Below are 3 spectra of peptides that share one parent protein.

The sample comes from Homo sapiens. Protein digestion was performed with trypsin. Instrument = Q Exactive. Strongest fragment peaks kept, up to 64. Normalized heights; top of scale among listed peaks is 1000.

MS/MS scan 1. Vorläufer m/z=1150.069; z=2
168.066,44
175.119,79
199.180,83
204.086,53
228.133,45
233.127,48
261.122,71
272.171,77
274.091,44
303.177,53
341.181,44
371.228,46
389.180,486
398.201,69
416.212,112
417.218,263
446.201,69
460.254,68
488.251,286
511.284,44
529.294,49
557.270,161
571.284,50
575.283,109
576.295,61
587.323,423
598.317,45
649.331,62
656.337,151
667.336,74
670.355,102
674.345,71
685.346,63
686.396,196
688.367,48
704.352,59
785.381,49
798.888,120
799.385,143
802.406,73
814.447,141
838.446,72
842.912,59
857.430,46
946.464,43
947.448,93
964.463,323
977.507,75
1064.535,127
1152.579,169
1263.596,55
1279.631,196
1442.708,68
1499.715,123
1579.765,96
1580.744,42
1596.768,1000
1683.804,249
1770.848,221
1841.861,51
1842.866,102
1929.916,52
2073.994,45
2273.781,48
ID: LLGSSASSPGYQSSYQVGINQR
Assignment confidence: almost certain
Ions assigned: 175.119 -> y1; 199.180 -> a2; 228.133 -> internal QV; 303.177 -> y2; 371.228 -> b4; 417.218 -> y3; 446.201 -> internal PGYQ; 511.284 -> b6-H2O; 529.294 -> b6; 587.323 -> y5; 598.317 -> b7-H2O; 685.346 -> b8-H2O; 686.396 -> y6; 798.888 -> y14(2+); 799.385 -> y14(2+)+i; 814.447 -> y7; 857.430 -> b10; 977.507 -> y8; 1064.535 -> y9; 1279.631 -> y11; 1442.708 -> y12; 1499.715 -> y13; 1596.768 -> y14; 1683.804 -> y15; 1770.848 -> y16; 1841.861 -> y17; 1842.866 -> y17+i

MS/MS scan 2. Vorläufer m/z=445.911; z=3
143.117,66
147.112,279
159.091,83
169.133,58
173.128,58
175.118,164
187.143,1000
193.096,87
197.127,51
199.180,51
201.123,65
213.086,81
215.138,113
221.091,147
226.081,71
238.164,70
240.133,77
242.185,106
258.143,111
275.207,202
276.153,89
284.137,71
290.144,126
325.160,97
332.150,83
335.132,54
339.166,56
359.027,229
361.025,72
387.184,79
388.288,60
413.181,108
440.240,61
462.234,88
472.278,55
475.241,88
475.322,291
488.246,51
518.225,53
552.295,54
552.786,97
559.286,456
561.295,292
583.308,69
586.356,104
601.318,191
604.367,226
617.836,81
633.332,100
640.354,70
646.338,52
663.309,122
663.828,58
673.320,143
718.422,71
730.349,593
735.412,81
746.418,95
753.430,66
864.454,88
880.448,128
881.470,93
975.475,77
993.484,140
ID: TLKEEMESLKK
Assignment confidence: almost certain
Ions assigned: 147.112 -> y1; 173.128 -> internal SL-CO; 187.143 -> a2; 197.127 -> b2-H2O; 201.123 -> internal SL; 215.138 -> b2; 238.164 -> y4(2+); 240.133 -> internal KE-H2O; 242.185 -> internal LK; 258.143 -> internal KE; 275.207 -> y2; 387.184 -> internal KEE; 388.288 -> y3; 440.240 -> precursor-NH3(3+); 472.278 -> b4; 475.322 -> y4; 488.246 -> y8-H2O(2+); 518.225 -> internal KEEM; 552.295 -> y9-H2O(2+); 552.786 -> y9-NH3(2+); 561.295 -> y9(2+); 583.308 -> b5-H2O; 586.356 -> y5-H2O; 601.318 -> b5; 604.367 -> y5; 617.836 -> y10(2+); 735.412 -> y6; 864.454 -> y7; 975.475 -> y8-H2O; 993.484 -> y8

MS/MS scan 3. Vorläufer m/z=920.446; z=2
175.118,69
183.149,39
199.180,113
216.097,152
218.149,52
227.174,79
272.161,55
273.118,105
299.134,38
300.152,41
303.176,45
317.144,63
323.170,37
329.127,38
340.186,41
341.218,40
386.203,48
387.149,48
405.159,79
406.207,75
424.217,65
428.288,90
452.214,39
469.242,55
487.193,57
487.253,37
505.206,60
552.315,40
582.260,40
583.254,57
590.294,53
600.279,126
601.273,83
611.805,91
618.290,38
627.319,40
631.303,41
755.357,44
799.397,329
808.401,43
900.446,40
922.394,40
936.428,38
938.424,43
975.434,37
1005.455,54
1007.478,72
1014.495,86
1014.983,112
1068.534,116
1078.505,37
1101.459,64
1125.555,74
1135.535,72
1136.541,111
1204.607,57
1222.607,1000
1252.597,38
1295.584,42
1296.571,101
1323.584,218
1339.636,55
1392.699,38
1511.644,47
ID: MTNTGLPGPATPAYSYAK
Assignment confidence: highly likely
Ions assigned: 216.097 -> internal TN; 218.149 -> y2; 272.161 -> internal TGL; 273.118 -> internal NTG; 299.134 -> internal TNT-H2O; 317.144 -> internal TNT; 323.170 -> internal PGPA; 329.127 -> b3-H2O; 386.203 -> internal NTGL; 424.217 -> internal PGPAT; 487.193 -> b5-H2O; 505.206 -> b5; 590.294 -> a6; 600.279 -> b6-H2O; 611.805 -> y12(2+); 618.290 -> b6; 631.303 -> y5; 799.397 -> y7; 900.446 -> y8; 1068.534 -> y10; 1125.555 -> y11; 1204.607 -> y12-H2O; 1222.607 -> y12; 1392.699 -> y14

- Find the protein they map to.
  CTTNBP2 N-terminal-like protein (CTTNBP2NL, Q9P2B4).

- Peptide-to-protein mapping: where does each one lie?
  TLKEEMESLKK (262-272), MTNTGLPGPATPAYSYAK (330-347), LLGSSASSPGYQSSYQVGINQR (437-458).

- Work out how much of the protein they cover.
  Residue count: 51 covered of 639 total (8%).